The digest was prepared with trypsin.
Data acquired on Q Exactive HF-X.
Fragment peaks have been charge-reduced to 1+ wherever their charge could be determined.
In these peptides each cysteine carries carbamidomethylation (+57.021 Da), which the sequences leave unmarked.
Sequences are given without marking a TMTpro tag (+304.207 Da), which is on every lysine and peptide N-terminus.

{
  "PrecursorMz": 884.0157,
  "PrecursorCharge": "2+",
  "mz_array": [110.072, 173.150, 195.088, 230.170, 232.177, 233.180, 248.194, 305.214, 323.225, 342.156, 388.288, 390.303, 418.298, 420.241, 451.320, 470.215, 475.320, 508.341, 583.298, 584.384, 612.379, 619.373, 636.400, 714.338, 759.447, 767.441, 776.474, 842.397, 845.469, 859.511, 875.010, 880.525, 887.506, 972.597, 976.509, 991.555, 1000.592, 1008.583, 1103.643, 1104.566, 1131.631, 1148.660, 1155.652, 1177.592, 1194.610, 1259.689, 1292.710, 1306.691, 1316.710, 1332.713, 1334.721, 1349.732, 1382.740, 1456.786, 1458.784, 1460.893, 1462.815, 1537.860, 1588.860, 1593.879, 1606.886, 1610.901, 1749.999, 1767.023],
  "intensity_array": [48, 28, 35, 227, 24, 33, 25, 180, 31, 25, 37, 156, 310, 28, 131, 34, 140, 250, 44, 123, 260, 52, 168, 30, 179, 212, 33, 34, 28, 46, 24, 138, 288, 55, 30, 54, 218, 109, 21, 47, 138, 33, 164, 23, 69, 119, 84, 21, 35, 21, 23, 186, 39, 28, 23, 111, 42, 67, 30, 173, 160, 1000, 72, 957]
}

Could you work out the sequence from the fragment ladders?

The precursor, m/z 884.0157 with charge state 2+, has neutral mass 1766.017 Da.

Start at 19.018 (water plus a proton) and follow the y series from the C-terminus:
y1 451.320: +432.302 = K(+304.21)
y2 508.341: +57.021 = G
y3 636.400: +128.059 = Q
y4 767.441: +131.041 = M
y5 880.525: +113.084 = L/I
y6 1008.583: +128.058 = Q
y7 1155.652: +147.069 = F
y8 1292.710: +137.058 = H
y9 1349.732: +57.022 = G
Beyond the last y ion, up to the whole peptide (MH+): 417.29 = L/I with the terminal +304.21

The b ladder begins at 1.007 (a proton) and is read from the N-terminus:
b1 418.298: +417.291 = L/I with the terminal +304.21
b2 475.320: +57.022 = G
b3 612.379: +137.059 = H
b4 759.447: +147.068 = F
b5 887.506: +128.059 = Q
b6 1000.592: +113.086 = L/I
b7 1131.631: +131.039 = M
b8 1259.689: +128.058 = Q
b9 1316.710: +57.021 = G
Gap from the last b ion to MH+ - H2O: 432.30 = K(+304.21)

IGHFQLMQGK, calculated mass 1766.016 Da, is the peptide that was matched. The mass differences alone cannot distinguish L from I.

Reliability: 0.99
Interpreted peaks: imm H = 110.07, GH internal = 195.09, cleaved tag = 305.21, GHF internal = 342.16, a1 = 390.30, b1 = 418.30, y1 = 451.32, GHFQ internal = 470.22, b2 = 475.32, y2 = 508.34, a3 = 584.38, b3 = 612.38, y3-NH3 = 619.37, y3 = 636.40, b4 = 759.45, y4 = 767.44, a5 = 859.51, precursor-H2O++ = 875.01, y5 = 880.53, b5 = 887.51, a6 = 972.60, y6-NH3 = 991.56, b6 = 1000.59, y6 = 1008.58, a7 = 1103.64, b7 = 1131.63, y7 = 1155.65, b8 = 1259.69, y8 = 1292.71, b9 = 1316.71, y9-NH3 = 1332.71, y9 = 1349.73, precursor = 1767.02